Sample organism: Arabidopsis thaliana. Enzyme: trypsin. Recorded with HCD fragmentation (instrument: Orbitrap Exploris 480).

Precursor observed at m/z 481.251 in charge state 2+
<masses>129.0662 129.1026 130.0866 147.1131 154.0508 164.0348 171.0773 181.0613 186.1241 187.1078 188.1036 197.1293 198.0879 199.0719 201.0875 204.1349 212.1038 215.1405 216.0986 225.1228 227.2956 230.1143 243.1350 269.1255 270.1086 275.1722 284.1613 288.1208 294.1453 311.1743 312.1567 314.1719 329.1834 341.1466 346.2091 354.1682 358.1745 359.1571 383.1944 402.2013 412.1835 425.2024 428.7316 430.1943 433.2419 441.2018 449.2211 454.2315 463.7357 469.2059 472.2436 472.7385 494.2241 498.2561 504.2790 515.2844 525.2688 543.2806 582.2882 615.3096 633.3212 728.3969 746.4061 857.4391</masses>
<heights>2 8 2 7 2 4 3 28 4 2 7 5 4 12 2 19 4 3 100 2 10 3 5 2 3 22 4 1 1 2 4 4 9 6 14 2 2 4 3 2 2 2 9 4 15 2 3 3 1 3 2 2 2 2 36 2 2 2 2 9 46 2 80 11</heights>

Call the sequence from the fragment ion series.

Precursor m/z 481.251, charge 2+, neutral mass 960.487 Da.

The y ions, taken from the C-terminus, build up from water plus a proton (19.018):
y1 147.1131: +128.0953 = K
y2 204.1349: +57.0218 = G
y3 275.1722: +71.0373 = A
y4 346.2091: +71.0369 = A
y5 433.2419: +87.0328 = S
y6 504.2790: +71.0371 = A
y7 633.3212: +129.0422 = E
y8 746.4061: +113.0849 = L/I
From the last y ion up to MH+: 215.09 = a gap consistent with N + T, or Q + S

Stepping through the b ions from the N-terminus, beginning from a proton (1.007):
b2 216.0986: +215.0913 = a gap consistent with N + T, or Q + S
b3 329.1834: +113.0848 = L/I

Putting the steps together: <gap 215.0913>LEASAAGK. This is not a full sequence. Any L could be I.

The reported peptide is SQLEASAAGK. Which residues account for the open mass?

215.0913 = SQ (calculated 215.091)
Total: 960.488 Da calculated, 960.487 Da from the precursor.

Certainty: almost certain, 99%
What each peak is: 129.0662 [int AG] | 129.1026 [y1-H2O] | 130.0866 [y1-NH3] | 147.1131 [y1] | 186.1241 [y2-H2O] | 187.1078 [y2-NH3] | 188.1036 [a2] | 198.0879 [b2-H2O] | 199.0719 [b2-NH3] | 201.0875 [int EA] | 204.1349 [y2] | 212.1038 [int ASA-H2O] | 215.1405 [int LE-CO] | 216.0986 [b2] | 225.1228 [int LE-H2O] | 230.1143 [int ASA] | 243.1350 [int LE] | 270.1086 [int EAS-H2O] | 275.1722 [y3] | 288.1208 [int EAS] | 311.1743 [b3-H2O] | 312.1567 [b3-NH3] | 314.1719 [int LEA] | 329.1834 [b3] | 346.2091 [y4] | 359.1571 [int EASA] | 428.7316 [y9-H2O²⁺] | 433.2419 [y5] | 441.2018 [b4-NH3] | 472.2436 [precursor-H2O²⁺] | 472.7385 [precursor-NH3²⁺] | 504.2790 [y6] | 615.3096 [y7-H2O] | 633.3212 [y7] | 728.3969 [y8-H2O] | 746.4061 [y8] | 857.4391 [y9-NH3]